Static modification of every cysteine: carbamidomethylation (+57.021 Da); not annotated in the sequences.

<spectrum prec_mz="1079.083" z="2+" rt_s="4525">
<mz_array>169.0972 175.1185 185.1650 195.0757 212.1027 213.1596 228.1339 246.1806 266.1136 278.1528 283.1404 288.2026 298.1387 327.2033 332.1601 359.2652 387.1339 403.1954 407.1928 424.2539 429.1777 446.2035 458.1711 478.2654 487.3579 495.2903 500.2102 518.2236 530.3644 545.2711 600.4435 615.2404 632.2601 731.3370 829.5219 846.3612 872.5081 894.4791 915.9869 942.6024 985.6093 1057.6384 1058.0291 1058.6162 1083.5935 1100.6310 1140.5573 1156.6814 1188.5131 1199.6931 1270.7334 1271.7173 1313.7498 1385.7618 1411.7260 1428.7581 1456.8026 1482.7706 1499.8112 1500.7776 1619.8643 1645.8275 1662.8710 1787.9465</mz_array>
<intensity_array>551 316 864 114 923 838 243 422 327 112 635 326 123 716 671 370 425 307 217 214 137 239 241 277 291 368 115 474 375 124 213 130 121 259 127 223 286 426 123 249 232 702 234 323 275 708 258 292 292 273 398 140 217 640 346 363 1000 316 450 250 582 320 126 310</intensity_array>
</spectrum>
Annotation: 246.18 is y2 +VK, 359.27 is y3 +I, 530.36 is y4 +K(carb), 872.51 is y7 +NDI, 985.61 is y8 +L, 1100.63 is y9 +D, 1199.69 is y10 +V, 1313.75 is y11 +N, 1428.76 is y12 +D, 1499.81 is y13 +A, 1662.87 is y14 +Y, 915.99 is y16(2+) +PA, 213.16 is b2 +VI, 327.20 is b3 +N, 424.25 is b4 +P, 495.29 is b5 +A, 1083.59 is y9-17, 1411.73 is y12-17, 1482.77 is y13-17, 1645.83 is y14-17, 478.27 is b5-17, 185.17 is a2, 283.14 is int. NPA, 332.16 is int. PAY, 403.20 is int. PAYA, 446.20 is int. NPAY, 518.22 is int. PAYAD
Assignment: VINPAYADNVDLNDIK(carb)IVK (0.75); alternatively other (0.25)
Measured neutral mass: 2156.151 Da

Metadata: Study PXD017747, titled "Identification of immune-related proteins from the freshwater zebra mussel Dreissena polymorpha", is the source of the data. Sample from Dreissena polymorpha. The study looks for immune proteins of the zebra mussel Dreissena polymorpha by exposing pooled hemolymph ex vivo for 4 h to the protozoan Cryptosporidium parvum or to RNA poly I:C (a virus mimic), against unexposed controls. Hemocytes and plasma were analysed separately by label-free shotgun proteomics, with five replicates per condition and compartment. Hemolymph centrifuged into hemocytes (Tri-reagent extraction) and plasma (acetone precipitation); short SDS-PAGE migration, single band, trypsin digestion; nanoLC C18 90 min gradient, Q Exactive HF data-dependent Top20, spectral counting. The proteins were cleaved with trypsin. The data come from Q Exactive HF.